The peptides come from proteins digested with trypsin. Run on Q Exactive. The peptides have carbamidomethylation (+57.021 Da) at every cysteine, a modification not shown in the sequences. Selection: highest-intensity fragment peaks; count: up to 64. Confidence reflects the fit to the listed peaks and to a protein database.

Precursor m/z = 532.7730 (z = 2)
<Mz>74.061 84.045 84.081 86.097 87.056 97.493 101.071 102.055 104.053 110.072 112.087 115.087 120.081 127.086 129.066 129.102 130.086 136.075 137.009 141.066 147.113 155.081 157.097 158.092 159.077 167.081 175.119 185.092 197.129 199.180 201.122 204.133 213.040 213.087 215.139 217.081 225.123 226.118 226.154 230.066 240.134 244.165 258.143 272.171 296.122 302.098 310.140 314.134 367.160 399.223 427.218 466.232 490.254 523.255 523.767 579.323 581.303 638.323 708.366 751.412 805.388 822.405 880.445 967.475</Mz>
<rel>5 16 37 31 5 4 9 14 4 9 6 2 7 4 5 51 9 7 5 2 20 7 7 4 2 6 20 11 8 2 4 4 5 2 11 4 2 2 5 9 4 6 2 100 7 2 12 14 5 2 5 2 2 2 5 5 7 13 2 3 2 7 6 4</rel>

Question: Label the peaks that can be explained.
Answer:
84.045: immonium E-H2O
86.097: immonium L/I
102.055: immonium E
112.087: immonium R-NH3
127.086: internal GP-CO
155.081: internal GP
157.097: a2
158.092: y1-NH3
167.081: b2-H2O
175.119: y1
185.092: b2
213.087: internal PD
217.081: internal SE
272.171: y2
296.122: b3-H2O
310.140: internal PPD
314.134: b3
367.160: internal GPPD
399.223: a4
427.218: b4
466.232: b5-H2O
523.767: prec-H2O++
581.303: b6
638.323: y6
751.412: y7
880.445: y8
967.475: y9

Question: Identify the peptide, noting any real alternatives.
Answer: PSELGPPDPR (confidence 98%)

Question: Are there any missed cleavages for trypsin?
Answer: No, none.

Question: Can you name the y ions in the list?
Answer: y1, y2, y6, y7, y8 and y9.